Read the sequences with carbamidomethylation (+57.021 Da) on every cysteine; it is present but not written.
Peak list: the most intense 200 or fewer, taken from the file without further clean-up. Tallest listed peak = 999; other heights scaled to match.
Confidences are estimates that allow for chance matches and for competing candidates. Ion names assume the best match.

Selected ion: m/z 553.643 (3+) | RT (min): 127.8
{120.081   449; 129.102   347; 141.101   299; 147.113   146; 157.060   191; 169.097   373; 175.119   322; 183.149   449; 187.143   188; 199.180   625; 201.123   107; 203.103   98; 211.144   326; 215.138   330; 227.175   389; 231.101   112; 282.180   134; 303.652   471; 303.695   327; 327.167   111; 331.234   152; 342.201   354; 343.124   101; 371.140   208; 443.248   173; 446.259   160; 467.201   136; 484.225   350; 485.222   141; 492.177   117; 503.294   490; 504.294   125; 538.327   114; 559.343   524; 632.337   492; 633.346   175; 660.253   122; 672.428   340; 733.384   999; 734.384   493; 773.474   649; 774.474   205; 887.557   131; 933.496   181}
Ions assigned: 129.10 y1-H2O, 147.11 y1, 201.12 y2-NH3, 331.23 y3, 446.26 y4, 492.18 b5, 559.34 y5, 672.43 y6, 773.47 y7, 774.47 y7 13C
Best match: SDMSAPAILTIIDLAK
Posterior probability: 90%
Lower-ranked matches: none
Mods: none
Chemical formula: C73H127N17O24S
Calculated monoisotopic mass: 1657.8961 Da
Share of listed intensity explained: 22%
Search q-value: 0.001
Order not shown by the fragments: S1-A5, P6-L9, L14-A15

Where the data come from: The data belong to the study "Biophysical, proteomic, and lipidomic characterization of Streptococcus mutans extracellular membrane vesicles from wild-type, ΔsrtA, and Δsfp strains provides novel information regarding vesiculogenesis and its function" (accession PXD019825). Sample source (organism): Streptococcus mutans serotype C. Sample conditions: material: cytoplasmic membrane; medium: Terleckyj defined medium; genotype: wild type. Peptides were produced with trypsin as the protease. The instrument used was Q Exactive HF.